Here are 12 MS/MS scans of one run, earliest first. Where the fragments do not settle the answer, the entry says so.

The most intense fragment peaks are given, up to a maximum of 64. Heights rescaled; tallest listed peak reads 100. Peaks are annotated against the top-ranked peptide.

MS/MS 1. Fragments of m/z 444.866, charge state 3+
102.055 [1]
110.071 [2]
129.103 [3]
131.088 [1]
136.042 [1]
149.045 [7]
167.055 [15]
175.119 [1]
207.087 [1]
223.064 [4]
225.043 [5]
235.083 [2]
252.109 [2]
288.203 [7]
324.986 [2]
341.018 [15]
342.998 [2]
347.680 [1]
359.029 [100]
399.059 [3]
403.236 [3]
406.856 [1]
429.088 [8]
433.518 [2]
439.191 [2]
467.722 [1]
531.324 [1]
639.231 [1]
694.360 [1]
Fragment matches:
y1	175.119
y2	288.203
y4	531.324
y5	694.360
y5++	347.680
b2	252.109
b5	639.231
y7-H2O++	467.722
b2-NH3	235.083
prec-NH3+++	439.191
immonium E	102.055
immonium H	110.071
First choice: NHEEEM(diox)KDLR (confidence 0.40)
Observed mass: 1331.576 Da

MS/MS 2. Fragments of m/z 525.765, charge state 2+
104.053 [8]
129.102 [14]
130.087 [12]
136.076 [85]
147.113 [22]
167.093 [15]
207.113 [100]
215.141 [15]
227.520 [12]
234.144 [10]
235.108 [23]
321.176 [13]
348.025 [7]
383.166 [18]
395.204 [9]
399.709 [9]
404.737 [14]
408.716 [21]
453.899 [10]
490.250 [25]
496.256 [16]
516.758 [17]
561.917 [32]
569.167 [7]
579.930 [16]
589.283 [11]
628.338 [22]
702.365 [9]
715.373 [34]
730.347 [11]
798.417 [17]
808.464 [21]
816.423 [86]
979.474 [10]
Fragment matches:
y1	147.113
y2	234.144
y3	321.176
y5	628.338
y6	715.373
y7	816.423
y7++	408.716
y8	979.474
y8++	490.250
b2	235.108
b6	730.347
y1-H2O	129.102
y1-NH3	130.087
y7-H2O	798.417
y7-H2O++	399.709
a2	207.113
prec-H2O++	516.758
int(TSH(cam))	383.166
int(SH(cam)L)	395.204
immonium Y	136.076
First choice: AYTSH(cam)LSSK (confidence 0.75)
Observed mass: 1049.515 Da

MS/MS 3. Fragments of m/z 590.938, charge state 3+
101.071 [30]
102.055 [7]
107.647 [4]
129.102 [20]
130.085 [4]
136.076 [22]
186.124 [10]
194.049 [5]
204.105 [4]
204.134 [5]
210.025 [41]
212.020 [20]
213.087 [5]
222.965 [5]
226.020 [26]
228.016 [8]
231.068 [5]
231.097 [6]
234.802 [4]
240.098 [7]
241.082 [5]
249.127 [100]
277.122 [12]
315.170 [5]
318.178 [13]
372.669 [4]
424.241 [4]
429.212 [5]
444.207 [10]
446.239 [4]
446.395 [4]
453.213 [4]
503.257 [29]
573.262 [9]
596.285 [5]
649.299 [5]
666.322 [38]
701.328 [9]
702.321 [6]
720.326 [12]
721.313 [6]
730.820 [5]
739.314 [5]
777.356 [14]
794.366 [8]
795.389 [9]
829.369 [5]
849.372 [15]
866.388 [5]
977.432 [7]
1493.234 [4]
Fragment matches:
y2	204.134
y3	318.178
y4	446.239
y5	503.257
y6	666.322
y7	794.366
b2	277.122
b6	720.326
b7	849.372
b8	977.432
y1-H2O	129.102
y1-NH3	130.085
y2-H2O	186.124
y4-NH3	429.212
y6-NH3	649.299
y7-NH3	777.356
y8-NH3++	453.213
y14-H2O++	795.389
b5-H2O	573.262
b6-H2O	702.321
a2	249.127
int(GKEE)	444.207
immonium Q	101.071
immonium E	102.055
immonium Y	136.076
First choice: M(diox)LGKEEEQQYGQNGK (confidence 0.90)
Modifications: dioxidation on M1; Share of listed intensity explained: 66%; Bond coverage: 9 of 14; Observed mass: 1769.792 Da

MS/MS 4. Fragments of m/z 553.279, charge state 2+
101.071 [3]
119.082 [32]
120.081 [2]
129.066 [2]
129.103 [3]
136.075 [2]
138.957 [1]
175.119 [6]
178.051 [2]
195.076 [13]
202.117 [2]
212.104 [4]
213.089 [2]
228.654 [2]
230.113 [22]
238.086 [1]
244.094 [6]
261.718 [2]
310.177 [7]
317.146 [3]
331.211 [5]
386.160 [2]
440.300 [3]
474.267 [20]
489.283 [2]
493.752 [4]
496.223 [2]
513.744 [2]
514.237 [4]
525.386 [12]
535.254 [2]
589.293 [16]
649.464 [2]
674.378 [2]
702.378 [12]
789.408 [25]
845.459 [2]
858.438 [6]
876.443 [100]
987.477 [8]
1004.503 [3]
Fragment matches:
y1	175.119
y3	331.211
y4	474.267
y5	589.293
y6	702.378
y7	789.408
y8	876.443
y9	1004.503
b2	230.113
b3	317.146
y8-H2O	858.438
y9-NH3	987.477
y9-H2O++	493.752
b2-H2O	212.104
b2-NH3	213.089
a2	202.117
immonium Q	101.071
First choice: TQSSLDE(me)GVR (confidence 0.90)
Modifications: methylation on E7; Share of listed intensity explained: 69%; Bond coverage: 8 of 9; Observed mass: 1104.543 Da

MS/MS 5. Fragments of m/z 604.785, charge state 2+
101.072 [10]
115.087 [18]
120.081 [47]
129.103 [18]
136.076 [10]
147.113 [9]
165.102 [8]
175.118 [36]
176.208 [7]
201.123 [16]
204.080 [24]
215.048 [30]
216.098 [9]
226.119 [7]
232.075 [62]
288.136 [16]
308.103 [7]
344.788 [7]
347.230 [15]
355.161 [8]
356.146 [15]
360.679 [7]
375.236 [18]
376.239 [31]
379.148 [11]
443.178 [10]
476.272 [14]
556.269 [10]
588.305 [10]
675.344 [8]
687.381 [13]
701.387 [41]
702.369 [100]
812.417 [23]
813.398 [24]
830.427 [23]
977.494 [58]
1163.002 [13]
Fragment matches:
y1	147.113
y3	347.230
y4	476.272
y6	702.369
y7	830.427
y8	977.494
b2	232.075
b3	379.148
y1-H2O	129.103
y7-H2O	812.417
y7-NH3	813.398
a2	204.080
int(SI)	201.123
int(QP)	226.119
int(QPQ(deam))	355.161
int(PQ(deam)E)	356.146
int(PQ(deam)ES)	443.178
immonium Q	101.072
immonium F	120.081
First choice: AC(cam)FQPQ(deam)ESIK (confidence 0.85); alternatively AC(cam)FQ(deam)PQESIK (confidence 0.10)
These differ only in where the modification sits.
Modifications: carbamidomethylation on C2 and deamidation on Q6; Share of listed intensity explained: 62%; Bond coverage: 6 of 9; Observed mass: 1207.555 Da

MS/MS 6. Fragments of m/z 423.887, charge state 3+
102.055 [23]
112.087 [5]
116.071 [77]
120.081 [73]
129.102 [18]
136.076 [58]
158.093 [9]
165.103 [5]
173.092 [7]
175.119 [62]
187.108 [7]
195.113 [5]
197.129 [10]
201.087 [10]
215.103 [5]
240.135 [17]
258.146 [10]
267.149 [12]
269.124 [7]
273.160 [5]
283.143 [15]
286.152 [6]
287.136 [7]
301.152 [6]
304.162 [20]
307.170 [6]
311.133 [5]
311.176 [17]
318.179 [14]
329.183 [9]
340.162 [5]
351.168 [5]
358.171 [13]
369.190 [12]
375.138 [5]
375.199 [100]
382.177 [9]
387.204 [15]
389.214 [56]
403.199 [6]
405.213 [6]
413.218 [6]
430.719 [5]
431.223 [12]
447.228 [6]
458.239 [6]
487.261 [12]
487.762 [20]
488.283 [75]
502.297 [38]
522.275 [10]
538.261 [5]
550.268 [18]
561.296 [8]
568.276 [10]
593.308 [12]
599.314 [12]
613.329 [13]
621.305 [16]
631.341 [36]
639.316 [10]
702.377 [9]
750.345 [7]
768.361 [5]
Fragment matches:
y1	175.119
y2	318.179
y3	389.214
y3++	195.113
y4	502.297
y5	631.341
y6	702.377
b2	258.146
b3	405.213
b4	568.276
b5	639.316
b6	768.361
y1-NH3	158.093
y2-NH3	301.152
y5-H2O	613.329
y5-H2O++	307.170
b2-H2O	240.135
b3-H2O	387.204
b4-H2O	550.268
b5-H2O	621.305
b6-H2O	750.345
a1	102.055
int(AE-CO)	173.092
int(AE(me)-CO)	187.108
int(AE)	201.087
int(AE(me))	215.103
int(FYA)	382.177
immonium R-NH3	112.087
immonium F	120.081
immonium Y	136.076
First choice: EKFYAELAE(me)R (confidence 0.45); alternatively EKFYAE(me)LAER (confidence 0.20)
These differ only in where the modification sits.
Observed mass: 1268.639 Da

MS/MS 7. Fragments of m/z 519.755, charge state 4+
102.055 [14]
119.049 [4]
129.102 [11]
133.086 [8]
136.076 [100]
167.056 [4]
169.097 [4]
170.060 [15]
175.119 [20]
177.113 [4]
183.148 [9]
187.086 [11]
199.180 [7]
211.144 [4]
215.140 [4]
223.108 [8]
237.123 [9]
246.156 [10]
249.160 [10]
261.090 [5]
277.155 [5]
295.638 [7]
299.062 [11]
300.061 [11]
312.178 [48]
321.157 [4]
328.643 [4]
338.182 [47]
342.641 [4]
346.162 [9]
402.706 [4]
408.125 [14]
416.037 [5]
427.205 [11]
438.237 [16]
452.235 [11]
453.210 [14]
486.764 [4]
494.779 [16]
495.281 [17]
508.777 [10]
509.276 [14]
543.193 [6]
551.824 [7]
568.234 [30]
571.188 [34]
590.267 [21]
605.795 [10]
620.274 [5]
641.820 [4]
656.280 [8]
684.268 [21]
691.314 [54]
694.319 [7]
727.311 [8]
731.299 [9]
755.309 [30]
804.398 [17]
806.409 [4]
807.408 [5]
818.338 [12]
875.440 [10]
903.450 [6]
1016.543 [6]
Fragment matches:
y1	175.119
y2	338.182
y3	453.210
y4	568.234
y5	731.299
y6	818.338
b8	903.450
b8++	452.235
b9	1016.543
b9++	508.777
y2-NH3	321.157
b2-NH3	169.097
immonium E	102.055
immonium Y	136.076
First choice: KGTM(ox)KDP(ox)IIIESYDDYR (confidence 0.70)
Observed mass: 2074.991 Da

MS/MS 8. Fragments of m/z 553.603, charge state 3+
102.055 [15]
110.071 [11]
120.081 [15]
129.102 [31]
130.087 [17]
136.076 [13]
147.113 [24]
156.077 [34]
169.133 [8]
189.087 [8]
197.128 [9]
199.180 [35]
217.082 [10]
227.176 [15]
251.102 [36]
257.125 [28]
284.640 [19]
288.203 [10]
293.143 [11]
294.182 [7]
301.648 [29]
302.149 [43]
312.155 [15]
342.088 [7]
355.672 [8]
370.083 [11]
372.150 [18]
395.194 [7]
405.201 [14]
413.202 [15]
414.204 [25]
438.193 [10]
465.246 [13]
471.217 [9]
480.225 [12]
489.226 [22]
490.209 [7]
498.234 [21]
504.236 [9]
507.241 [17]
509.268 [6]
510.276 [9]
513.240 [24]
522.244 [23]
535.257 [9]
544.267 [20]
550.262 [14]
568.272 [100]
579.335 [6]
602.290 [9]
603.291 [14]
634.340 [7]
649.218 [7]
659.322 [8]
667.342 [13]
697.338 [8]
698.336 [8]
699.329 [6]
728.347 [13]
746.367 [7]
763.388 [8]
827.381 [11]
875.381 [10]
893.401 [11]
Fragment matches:
y1	156.077
y2	257.125
y3	372.150
y4	471.217
y5	568.272
y5++	284.640
y6	667.342
b2	227.176
b6	659.322
b8	893.401
y5-H2O	550.262
b7-H2O	728.347
b8-H2O	875.381
a2	199.180
int(PVD)	312.155
int(PVDT)	413.202
immonium H	110.071
First choice: LLDTDTSM(ox)VVPVDTH (confidence 0.99)
Modifications: oxidation on M8; Share of listed intensity explained: 36%; Bond coverage: 9 of 14; Observed mass: 1657.787 Da

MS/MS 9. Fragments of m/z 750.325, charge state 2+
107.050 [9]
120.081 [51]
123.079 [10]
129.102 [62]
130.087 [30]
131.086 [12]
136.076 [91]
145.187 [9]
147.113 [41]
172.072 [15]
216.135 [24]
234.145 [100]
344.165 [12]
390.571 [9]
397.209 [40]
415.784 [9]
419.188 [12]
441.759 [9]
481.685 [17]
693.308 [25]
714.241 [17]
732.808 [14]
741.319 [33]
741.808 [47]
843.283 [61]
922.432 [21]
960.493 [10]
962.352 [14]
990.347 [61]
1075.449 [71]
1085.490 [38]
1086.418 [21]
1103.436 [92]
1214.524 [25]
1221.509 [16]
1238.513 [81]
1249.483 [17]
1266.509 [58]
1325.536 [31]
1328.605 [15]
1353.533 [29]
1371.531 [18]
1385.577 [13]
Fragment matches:
y1	147.113
y2	234.145
y3	397.209
y7	922.432
y8	1085.490
y9	1214.524
y11	1385.577
y11++	693.308
b2	172.072
b7	843.283
b8	990.347
b9	1103.436
b10	1266.509
b11	1353.533
y1-H2O	129.102
y1-NH3	130.087
y2-H2O	216.135
b9-NH3	1086.418
b10-NH3	1249.483
a9	1075.449
a10	1238.513
a11	1325.536
prec-H2O++	741.319
prec-NH3++	741.808
immonium F	120.081
immonium Y	136.076
First choice: NGNEYNEFLYSK + a sodium ion in place of a proton (+21.982 Da) (site open) (confidence 0.90)
Observed mass: 1498.635 Da

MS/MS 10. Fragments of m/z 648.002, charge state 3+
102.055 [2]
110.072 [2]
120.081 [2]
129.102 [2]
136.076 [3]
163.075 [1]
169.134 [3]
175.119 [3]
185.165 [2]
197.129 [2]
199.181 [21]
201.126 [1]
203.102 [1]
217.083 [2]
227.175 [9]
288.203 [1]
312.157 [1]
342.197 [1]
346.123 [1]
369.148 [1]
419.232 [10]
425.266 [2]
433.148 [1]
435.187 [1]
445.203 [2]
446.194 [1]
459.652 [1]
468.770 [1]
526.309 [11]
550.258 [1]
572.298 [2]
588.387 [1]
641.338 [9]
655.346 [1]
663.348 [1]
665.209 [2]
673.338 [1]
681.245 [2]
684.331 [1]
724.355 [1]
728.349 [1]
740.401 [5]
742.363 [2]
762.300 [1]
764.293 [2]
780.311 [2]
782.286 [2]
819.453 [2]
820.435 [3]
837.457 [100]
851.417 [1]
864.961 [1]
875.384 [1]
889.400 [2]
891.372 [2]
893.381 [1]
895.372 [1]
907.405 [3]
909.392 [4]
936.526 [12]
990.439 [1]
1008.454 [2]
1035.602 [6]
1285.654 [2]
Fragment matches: none
First choice: no confident match
Observed mass: 1940.984 Da

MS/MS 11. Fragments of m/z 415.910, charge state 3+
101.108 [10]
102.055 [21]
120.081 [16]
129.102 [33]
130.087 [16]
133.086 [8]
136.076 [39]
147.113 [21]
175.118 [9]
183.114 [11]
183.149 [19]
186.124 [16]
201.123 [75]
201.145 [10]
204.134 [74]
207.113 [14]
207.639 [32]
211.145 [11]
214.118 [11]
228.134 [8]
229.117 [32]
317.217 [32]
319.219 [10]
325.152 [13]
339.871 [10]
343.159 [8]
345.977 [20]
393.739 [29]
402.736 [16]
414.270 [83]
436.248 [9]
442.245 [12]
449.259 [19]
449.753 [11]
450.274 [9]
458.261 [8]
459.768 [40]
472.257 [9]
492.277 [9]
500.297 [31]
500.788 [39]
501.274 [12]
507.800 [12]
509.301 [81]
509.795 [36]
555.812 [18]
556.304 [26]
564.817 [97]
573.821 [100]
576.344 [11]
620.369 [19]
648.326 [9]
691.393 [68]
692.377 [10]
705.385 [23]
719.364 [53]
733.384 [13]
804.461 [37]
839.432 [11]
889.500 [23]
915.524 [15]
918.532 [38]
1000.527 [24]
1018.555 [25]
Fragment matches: none
First choice: none found
Observed mass: 1244.708 Da

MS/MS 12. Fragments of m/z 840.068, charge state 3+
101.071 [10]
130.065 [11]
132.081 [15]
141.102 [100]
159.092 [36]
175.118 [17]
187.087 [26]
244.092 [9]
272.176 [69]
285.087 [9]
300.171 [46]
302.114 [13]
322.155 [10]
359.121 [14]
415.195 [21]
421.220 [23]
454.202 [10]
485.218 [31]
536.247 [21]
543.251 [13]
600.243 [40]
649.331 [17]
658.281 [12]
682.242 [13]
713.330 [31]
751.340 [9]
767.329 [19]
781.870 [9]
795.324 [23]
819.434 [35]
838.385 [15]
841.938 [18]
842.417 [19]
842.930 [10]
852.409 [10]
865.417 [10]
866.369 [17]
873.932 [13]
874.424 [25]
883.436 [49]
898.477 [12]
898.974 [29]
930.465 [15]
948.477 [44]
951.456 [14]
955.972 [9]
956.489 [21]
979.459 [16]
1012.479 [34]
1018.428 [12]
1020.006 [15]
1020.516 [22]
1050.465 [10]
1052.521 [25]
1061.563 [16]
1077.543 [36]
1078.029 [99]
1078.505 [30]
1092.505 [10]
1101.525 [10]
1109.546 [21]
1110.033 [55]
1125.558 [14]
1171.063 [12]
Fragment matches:
y1	175.118
y2	322.155
y3	485.218
y4	600.243
y5	713.330
y7	883.436
y8	1012.479
y9	1125.558
y19++	1052.521
y20++	1110.033
b2	300.171
b3	415.195
b4	543.251
b5	682.242
b6	795.324
b7	866.369
b8	979.459
b9	1050.465
y3-CH4SO	421.220
y4-CH4SO	536.247
y5-CH4SO	649.331
y7-CH4SO	819.434
y7-H2O	865.417
y8-CH4SO	948.477
y9-CH4SO	1061.563
a2	272.176
a6	767.329
a8	951.456
immonium Q	101.071
immonium W	159.092
First choice: LWDQDIAIAGTGQIEGLLDYM(ox)R + an aluminium ion in place of three protons (+23.958 Da) (site open) (confidence 0.90)
Observed mass: 2517.182 Da

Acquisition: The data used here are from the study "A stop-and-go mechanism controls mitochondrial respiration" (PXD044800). Derived from Saccharomyces cerevisiae. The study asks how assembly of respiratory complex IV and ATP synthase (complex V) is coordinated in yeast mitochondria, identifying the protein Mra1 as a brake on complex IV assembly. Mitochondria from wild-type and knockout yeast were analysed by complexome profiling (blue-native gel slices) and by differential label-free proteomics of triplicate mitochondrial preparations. Sample details: material: mitochondria. Proteolytic enzyme: trypsin. Acquisition instrument: Orbitrap Exploris 480.